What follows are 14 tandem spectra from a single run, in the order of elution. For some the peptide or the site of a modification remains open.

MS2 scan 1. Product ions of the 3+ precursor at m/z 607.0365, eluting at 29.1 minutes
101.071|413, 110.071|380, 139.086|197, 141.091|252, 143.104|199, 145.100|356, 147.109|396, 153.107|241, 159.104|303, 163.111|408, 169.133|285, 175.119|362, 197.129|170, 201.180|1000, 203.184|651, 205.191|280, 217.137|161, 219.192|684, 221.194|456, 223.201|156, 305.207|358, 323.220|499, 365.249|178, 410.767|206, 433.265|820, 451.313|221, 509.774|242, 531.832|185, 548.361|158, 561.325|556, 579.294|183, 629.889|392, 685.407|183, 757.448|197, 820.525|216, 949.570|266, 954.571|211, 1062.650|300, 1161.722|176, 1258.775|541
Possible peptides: {"[iTRAQ8plex]-AGQPVTLHLR[Methyl]RPR": "20%", "[iTRAQ8plex]-AGQPVTLHLRR[Methyl]PR": "20%", "something unlisted": "60%"}
Measured neutral mass: 1818.088 Da
Ions assigned for the leading candidate: {"175.119": "y1", "1062.650": "y8", "531.832": "y8^2+", "1161.722": "y9", "1258.775": "y10", "629.889": "y10^2+", "433.265": "b2", "561.325": "b3", "757.448": "b5", "685.407": "y11-NH3^2+", "101.071": "immonium Q", "110.071": "immonium H", "305.207": "cleaved tag"}

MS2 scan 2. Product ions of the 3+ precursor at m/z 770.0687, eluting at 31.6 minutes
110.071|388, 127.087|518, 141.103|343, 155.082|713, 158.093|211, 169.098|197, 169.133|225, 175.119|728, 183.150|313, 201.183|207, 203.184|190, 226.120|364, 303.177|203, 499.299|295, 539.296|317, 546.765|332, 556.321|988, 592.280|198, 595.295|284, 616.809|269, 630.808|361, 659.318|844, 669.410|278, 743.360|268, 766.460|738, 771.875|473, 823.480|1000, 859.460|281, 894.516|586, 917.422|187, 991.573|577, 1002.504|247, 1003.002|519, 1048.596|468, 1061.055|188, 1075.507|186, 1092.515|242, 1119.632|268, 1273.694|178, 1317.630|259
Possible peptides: {"[iTRAQ8plex]-S[Formyl]GDRGETGPAGPAGPIGPVGAR": "85%", "something unlisted": "15%"}
Share of listed intensity explained: 82% | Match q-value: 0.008 | Protein match: Collagen type I alpha 1 chain (COL1A1, A0A452FHU9) | Residues: 1062-1083 | Organism: Capra hircus | Measured neutral mass: 2307.184 Da
Ions assigned: {"175.119": "y1", "303.177": "y3", "499.299": "y5", "556.321": "y6", "669.410": "y7", "766.460": "y8", "823.480": "y9", "894.516": "y10", "991.573": "y11", "1048.596": "y12", "1119.632": "y13", "1273.694": "y15", "592.280": "b3", "1092.515": "b8", "546.765": "b8^2+", "595.295": "b9^2+", "630.808": "b10^2+", "1317.630": "b11", "659.318": "b11^2+", "743.360": "b13^2+", "771.875": "b14^2+", "158.093": "y1-NH3", "539.296": "y6-NH3", "917.422": "b6-NH3", "1075.507": "b8-NH3", "127.087": "int. GP-CO", "141.103": "int. PA-CO", "155.082": "int. GP", "169.098": "int. PA", "226.120": "int. GPA"}

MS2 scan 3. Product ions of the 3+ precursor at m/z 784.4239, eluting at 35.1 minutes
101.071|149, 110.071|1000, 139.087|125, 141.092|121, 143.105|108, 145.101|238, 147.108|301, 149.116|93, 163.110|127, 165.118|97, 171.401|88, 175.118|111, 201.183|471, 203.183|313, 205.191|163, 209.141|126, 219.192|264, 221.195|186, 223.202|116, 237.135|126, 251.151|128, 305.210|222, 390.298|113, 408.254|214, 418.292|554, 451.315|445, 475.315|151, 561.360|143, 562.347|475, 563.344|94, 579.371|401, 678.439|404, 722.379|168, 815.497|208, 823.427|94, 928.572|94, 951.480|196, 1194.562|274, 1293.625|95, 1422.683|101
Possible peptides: {"[iTRAQ8plex]-IGSC[Carbamidomethyl]TQQDVELHVQK[iTRAQ8plex] as its M+1 isotope": "99%"}
Share of listed intensity explained: 63% | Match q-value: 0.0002 | Measured neutral mass: 2350.250 Da (M+1 peak)
Ions assigned: {"451.315": "y1", "579.371": "y2", "678.439": "y3", "815.497": "y4", "408.254": "y4^2+", "928.572": "y5", "418.292": "b1", "475.315": "b2", "562.347": "b3", "722.379": "b4", "823.427": "b5", "951.480": "b6", "1194.562": "b8", "1293.625": "b9", "1422.683": "b10", "561.360": "y2-H2O", "390.298": "a1", "237.135": "int. HV", "101.071": "immonium Q", "110.071": "immonium H", "305.210": "cleaved tag"}

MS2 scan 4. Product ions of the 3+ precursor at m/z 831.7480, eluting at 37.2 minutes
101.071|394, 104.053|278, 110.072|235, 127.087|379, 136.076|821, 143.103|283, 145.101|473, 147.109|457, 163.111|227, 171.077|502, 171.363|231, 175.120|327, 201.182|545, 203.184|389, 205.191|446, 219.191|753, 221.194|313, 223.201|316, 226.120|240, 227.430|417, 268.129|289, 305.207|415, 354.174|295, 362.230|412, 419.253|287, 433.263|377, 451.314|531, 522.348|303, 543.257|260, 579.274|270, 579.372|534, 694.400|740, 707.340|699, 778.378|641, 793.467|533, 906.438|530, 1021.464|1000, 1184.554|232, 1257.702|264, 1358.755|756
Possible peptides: {"[iTRAQ8plex]-GGC[Carbamidomethyl]QAQDYTGGMGIVN[Deamidated]GAK[iTRAQ8plex]": "90%"}
Share of listed intensity explained: 46% | Measured neutral mass: 2492.222 Da
Ions assigned: {"451.314": "y1", "522.348": "y2", "579.372": "y3", "694.400": "y4", "793.467": "y5", "362.230": "b1", "419.253": "b2", "579.274": "b3", "707.340": "b4", "778.378": "b5", "906.438": "b6", "1021.464": "b7", "101.071": "immonium Q", "104.053": "immonium M", "136.076": "immonium Y"}

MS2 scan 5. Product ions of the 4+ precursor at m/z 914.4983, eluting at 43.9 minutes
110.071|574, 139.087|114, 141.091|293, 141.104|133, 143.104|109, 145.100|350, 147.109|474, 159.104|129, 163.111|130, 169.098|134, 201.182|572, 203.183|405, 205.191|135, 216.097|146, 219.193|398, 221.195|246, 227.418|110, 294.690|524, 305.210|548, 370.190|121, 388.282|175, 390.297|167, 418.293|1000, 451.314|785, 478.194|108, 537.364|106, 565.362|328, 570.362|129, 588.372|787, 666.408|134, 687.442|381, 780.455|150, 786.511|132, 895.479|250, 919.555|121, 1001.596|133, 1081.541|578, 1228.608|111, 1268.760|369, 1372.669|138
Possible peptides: {"[iTRAQ8plex]-IFTNDADFSGITNDHK[iTRAQ8plex]PAVSQVVHK[iTRAQ8plex] as its M+2 isotope": "75%", "[iTRAQ8plex]-IFTNDADFSGITN[Deamidated]DHK[iTRAQ8plex]PAVSQVVHK[iTRAQ8plex] as its M+1 isotope": "25%"}
Measured neutral mass: 3653.964 Da (M+2 peak)
Ions assigned for the leading candidate: {"451.314": "y1", "588.372": "y2", "294.690": "y2^2+", "687.442": "y3", "786.511": "y4", "1001.596": "y6", "1268.760": "y9", "919.555": "y11^2+", "418.293": "b1", "565.362": "b2", "666.408": "b3", "780.455": "b4", "895.479": "b5", "1081.541": "b7", "1228.608": "b8", "1372.669": "b10", "570.362": "y2-H2O", "390.297": "a1", "537.364": "a2", "169.098": "int. PA", "216.097": "int. TN", "478.194": "int. FTND", "110.071": "immonium H", "305.210": "cleaved tag"}

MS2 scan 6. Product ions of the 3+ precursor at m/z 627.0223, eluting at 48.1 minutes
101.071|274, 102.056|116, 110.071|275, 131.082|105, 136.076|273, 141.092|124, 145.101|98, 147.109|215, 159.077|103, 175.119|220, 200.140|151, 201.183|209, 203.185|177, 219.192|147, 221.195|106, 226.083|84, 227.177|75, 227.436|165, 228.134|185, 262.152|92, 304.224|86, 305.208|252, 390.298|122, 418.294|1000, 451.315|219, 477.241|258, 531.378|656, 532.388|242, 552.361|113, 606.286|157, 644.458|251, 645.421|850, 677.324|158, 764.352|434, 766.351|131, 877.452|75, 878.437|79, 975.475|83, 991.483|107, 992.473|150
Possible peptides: {"[iTRAQ8plex]-LLNLQNLSAESQSR as its M+2 isotope": "98%"}
Share of listed intensity explained: 59% | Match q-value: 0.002 | Measured neutral mass: 1878.045 Da (M+2 peak)
Ions assigned: {"175.119": "y1", "262.152": "y2", "477.241": "y4", "606.286": "y5", "677.324": "y6", "764.352": "y7", "877.452": "y8", "991.483": "y9", "418.294": "b1", "531.378": "b2", "645.421": "b3", "390.298": "a1", "131.082": "int. SA-CO", "159.077": "int. SA", "200.140": "int. LN-CO", "228.134": "int. LN", "101.071": "immonium Q", "102.056": "immonium E"}

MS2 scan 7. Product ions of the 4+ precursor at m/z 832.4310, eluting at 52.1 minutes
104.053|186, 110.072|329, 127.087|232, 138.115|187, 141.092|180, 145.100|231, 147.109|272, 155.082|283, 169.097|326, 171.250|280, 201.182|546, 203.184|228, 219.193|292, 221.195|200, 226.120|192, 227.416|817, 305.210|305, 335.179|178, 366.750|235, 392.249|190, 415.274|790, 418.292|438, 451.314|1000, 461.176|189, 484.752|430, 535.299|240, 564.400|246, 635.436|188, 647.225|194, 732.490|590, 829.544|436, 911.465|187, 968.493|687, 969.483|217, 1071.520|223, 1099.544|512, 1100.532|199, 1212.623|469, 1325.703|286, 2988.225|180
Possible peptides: {"[iTRAQ8plex]-TEFTQGMILPTM[Oxidation]N[Deamidated]GESVDPAGPPALK[iTRAQ8plex]": "75%", "[iTRAQ8plex]-TEFTQGMILPTM[Oxidation]NGESVDPAGPPALK[iTRAQ8plex] as its M+1 isotope": "5%", "something unlisted": "20%"}
Measured neutral mass: 3325.695 Da
Ions assigned for the leading candidate: {"451.314": "y1", "564.400": "y2", "635.436": "y3", "732.490": "y4", "366.750": "y4^2+", "829.544": "y5", "415.274": "y5^2+", "535.299": "b2", "911.465": "b5", "968.493": "b6", "1099.544": "b7", "1212.623": "b8", "1325.703": "b9", "127.087": "int. GP-CO", "155.082": "int. GP", "169.097": "int. PA", "226.120": "int. PAG", "104.053": "immonium M", "305.210": "cleaved tag"}

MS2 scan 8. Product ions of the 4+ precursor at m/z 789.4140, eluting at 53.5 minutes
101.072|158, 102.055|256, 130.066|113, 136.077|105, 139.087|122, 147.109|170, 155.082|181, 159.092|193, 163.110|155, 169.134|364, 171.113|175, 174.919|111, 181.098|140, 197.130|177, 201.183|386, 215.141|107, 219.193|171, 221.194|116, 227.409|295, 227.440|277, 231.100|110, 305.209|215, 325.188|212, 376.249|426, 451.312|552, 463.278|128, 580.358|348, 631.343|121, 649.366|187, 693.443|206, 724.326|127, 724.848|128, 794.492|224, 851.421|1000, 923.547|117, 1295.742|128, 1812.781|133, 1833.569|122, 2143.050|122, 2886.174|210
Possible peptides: {"[iTRAQ8plex]-ASWSDPTEETGPVAGILDTETLEK[iTRAQ8plex]": "90%"}
Share of listed intensity explained: 57% | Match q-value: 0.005 | Measured neutral mass: 3153.627 Da | Specificity: one end was not made by the enzyme
Ions assigned: {"451.312": "y1", "580.358": "y2", "693.443": "y3", "794.492": "y4", "923.547": "y5", "376.249": "b1", "463.278": "b2", "649.366": "b3", "851.421": "b5", "631.343": "b3-H2O", "155.082": "int. GP", "169.134": "int. PV-CO", "171.113": "int. VA", "197.130": "int. PV", "325.188": "int. GPVA", "102.055": "immonium E", "159.092": "immonium W"}

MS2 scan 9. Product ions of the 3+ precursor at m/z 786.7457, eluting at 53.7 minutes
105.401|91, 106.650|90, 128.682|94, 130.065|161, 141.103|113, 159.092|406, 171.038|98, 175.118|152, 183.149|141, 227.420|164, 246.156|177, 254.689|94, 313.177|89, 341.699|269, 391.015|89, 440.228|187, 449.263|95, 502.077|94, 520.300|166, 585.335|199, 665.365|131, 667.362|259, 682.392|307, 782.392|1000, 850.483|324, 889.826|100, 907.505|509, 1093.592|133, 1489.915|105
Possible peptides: {"[iTRAQ8plex]-GSAFDPLGQSWGPAPPLEAR as its M+1 isotope": "99%"}
Share of listed intensity explained: 71% | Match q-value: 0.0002 | Protein match: Intraflagellar transport protein 88 homolog (IFT88, A0A8C2NL42) | Residues: 91-110 | Organism: Capra hircus | Measured neutral mass: 2357.215 Da (M+1 peak)
Ions assigned: {"175.118": "y1", "246.156": "y2", "585.335": "y5", "682.392": "y6", "341.699": "y6^2+", "850.483": "y8", "907.505": "y9", "1093.592": "y10", "449.263": "b2", "520.300": "b3", "667.362": "b4", "782.392": "b5", "665.365": "y6-NH3", "159.092": "immonium W"}

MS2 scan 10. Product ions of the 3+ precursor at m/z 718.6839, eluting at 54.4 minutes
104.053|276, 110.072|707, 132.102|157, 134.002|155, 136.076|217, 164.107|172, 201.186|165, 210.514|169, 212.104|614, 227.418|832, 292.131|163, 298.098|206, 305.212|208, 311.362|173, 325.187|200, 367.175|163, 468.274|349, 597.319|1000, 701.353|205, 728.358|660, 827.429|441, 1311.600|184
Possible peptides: {"[iTRAQ8plex]-YEMVPNLLTQHC[Carbamidomethyl]AC[Carbamidomethyl]I as its M+1 isotope": "70%", "[iTRAQ8plex]-YEMVPN[Deamidated]LLTQHC[Carbamidomethyl]AC[Carbamidomethyl]I": "10%", "[iTRAQ8plex]-YEMVPNLLTQ[Deamidated]HC[Carbamidomethyl]AC[Carbamidomethyl]I": "5%", "something unlisted": "15%"}
Measured neutral mass: 2153.030 Da (M+1 peak)
Ions assigned for the leading candidate: {"132.102": "y1", "292.131": "y2", "468.274": "b1", "597.319": "b2", "728.358": "b3", "827.429": "b4", "212.104": "int. PN", "298.098": "int. HC[Carbamidomethyl]", "325.187": "int. PNL", "367.175": "int. TQH", "104.053": "immonium M", "110.072": "immonium H", "136.076": "immonium Y", "305.212": "cleaved tag"}

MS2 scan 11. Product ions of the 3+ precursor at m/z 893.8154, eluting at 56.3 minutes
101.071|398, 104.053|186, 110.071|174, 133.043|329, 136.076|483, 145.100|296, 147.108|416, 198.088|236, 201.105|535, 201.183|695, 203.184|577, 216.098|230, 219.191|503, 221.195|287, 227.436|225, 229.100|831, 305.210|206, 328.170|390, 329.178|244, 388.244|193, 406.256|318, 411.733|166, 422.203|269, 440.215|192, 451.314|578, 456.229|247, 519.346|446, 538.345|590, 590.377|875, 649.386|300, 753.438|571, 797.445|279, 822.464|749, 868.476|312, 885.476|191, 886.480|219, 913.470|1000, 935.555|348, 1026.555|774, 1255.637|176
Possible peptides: {"[iTRAQ8plex]-TLAYC[Carbamidomethyl]IPMVQSLQAMQSK[iTRAQ8plex] as its M+2 isotope": "95%"}
Share of listed intensity explained: 63% | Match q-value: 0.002 | Measured neutral mass: 2678.424 Da (M+2 peak)
Ions assigned: {"451.314": "y1", "538.345": "y2", "797.445": "y4", "868.476": "y5", "406.256": "b1", "519.346": "b2", "590.377": "b3", "753.438": "b4", "913.470": "b5", "1026.555": "b6", "649.386": "y3-NH3", "885.476": "a5", "198.088": "int. QS-H2O", "201.105": "int. PM-CO", "216.098": "int. QS", "229.100": "int. PM", "329.178": "int. QSL", "101.071": "immonium Q", "104.053": "immonium M", "133.043": "immonium C(cam)", "136.076": "immonium Y", "305.210": "cleaved tag", "886.480": "a5 13C"}

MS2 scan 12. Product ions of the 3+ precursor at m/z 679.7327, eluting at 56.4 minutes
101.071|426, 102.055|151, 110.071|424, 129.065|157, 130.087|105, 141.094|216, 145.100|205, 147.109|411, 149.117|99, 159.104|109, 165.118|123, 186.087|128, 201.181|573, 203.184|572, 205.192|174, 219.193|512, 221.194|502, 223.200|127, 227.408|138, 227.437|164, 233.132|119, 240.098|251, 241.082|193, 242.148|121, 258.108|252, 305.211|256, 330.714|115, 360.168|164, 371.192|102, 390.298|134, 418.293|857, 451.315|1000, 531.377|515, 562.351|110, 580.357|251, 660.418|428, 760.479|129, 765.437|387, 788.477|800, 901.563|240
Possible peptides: {"[iTRAQ8plex]-LLEQLQELGQEK[iTRAQ8plex] as its M+1 isotope": "99%"}
Share of listed intensity explained: 56% | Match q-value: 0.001 | Measured neutral mass: 2036.176 Da (M+1 peak)
Ions assigned: {"451.315": "y1", "580.357": "y2", "765.437": "y4", "418.293": "b1", "531.377": "b2", "660.418": "b3", "788.477": "b4", "901.563": "b5", "562.351": "y2-H2O", "390.298": "a1", "760.479": "a4", "186.087": "int. GQ", "240.098": "int. EQ-H2O", "242.148": "int. QL", "258.108": "int. EQ", "371.192": "int. LEQ", "101.071": "immonium Q", "102.055": "immonium E", "305.211": "cleaved tag"}

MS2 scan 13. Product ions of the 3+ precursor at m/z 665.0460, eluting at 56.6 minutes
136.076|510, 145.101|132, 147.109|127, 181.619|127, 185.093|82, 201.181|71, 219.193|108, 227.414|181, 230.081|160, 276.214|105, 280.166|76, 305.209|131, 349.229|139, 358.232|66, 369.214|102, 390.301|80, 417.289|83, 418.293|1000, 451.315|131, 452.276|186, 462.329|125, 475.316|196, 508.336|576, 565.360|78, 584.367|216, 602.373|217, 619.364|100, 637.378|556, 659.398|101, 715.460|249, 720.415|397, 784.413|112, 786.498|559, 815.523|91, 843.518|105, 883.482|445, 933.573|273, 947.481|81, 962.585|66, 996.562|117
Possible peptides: {"[iTRAQ8plex]-LPSLAFLYM[Oxidation]E[Carbamidomethyl]K[iTRAQ8plex]": "90%"}
Share of listed intensity explained: 65% | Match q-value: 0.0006 | Protein match: Proline and arginine rich end leucine rich repeat protein (PRELP, A0A8C2R371) | Residues: 147-157 | Organism: Capra hircus | Measured neutral mass: 1992.116 Da
Ions assigned: {"451.315": "y1", "637.378": "y2", "784.413": "y3", "947.481": "y4", "418.293": "b1", "602.373": "b3", "715.460": "b4", "786.498": "b5", "933.573": "b6", "619.364": "y2-H2O", "720.415": "y3-CH4SO", "883.482": "y4-CH4SO", "996.562": "y5-CH4SO", "584.367": "b3-H2O", "390.301": "a1", "185.093": "int. PS", "369.214": "int. PSLA", "136.076": "immonium Y", "305.209": "cleaved tag"}

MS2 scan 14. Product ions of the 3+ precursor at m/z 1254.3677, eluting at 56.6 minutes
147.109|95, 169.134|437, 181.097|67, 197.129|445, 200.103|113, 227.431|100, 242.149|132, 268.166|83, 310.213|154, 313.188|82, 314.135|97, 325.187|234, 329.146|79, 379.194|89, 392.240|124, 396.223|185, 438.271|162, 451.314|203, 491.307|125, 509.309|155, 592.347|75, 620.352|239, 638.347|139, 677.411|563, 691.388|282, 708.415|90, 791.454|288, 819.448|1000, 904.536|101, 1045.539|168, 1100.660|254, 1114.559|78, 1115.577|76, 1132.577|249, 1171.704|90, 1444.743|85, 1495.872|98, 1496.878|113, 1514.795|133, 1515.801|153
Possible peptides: {"[iTRAQ8plex]-SVEAQPESPTLAPVLQAEIPVQAPVLNPEK[iTRAQ8plex] as its M+1 isotope": "95%"}
Share of listed intensity explained: 92% | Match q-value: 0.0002 | Measured neutral mass: 3760.081 Da (M+1 peak)
Ions assigned: {"451.314": "y1", "677.411": "y3", "791.454": "y4", "904.536": "y5", "1100.660": "y7", "1171.704": "y8", "1495.872": "y11", "392.240": "b1", "491.307": "b2", "620.352": "b3", "691.388": "b4", "819.448": "b5", "1045.539": "b7", "1132.577": "b8", "1514.795": "b12", "1114.559": "b8-H2O", "169.134": "int. PV-CO", "197.129": "int. PV", "200.103": "int. AQ", "242.149": "int. LQ", "268.166": "int. APV", "310.213": "int. PVL", "313.188": "int. LQA", "314.135": "int. PES", "325.187": "int. PVQ", "329.146": "int. EAQ", "396.223": "int. PVQA", "438.271": "int. PVLQ", "509.309": "int. PVLQA", "592.347": "int. PVQAPV", "638.347": "int. PVLQAE", "1496.878": "y11 13C", "1515.801": "b12 13C"}

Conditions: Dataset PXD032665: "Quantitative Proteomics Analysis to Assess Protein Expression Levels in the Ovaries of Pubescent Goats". The sample material stems from Capra hircus. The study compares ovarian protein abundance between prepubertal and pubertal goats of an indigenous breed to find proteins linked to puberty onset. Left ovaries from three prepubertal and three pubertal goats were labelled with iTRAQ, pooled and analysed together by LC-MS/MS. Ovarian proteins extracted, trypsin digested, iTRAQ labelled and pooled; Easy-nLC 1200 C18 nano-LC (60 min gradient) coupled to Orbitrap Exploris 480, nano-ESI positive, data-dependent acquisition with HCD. Recorded for this sample: strain: Anhui white goat; material: ovary; itraq mix: prepubertal and pubertal ovaries. Digestion: trypsin.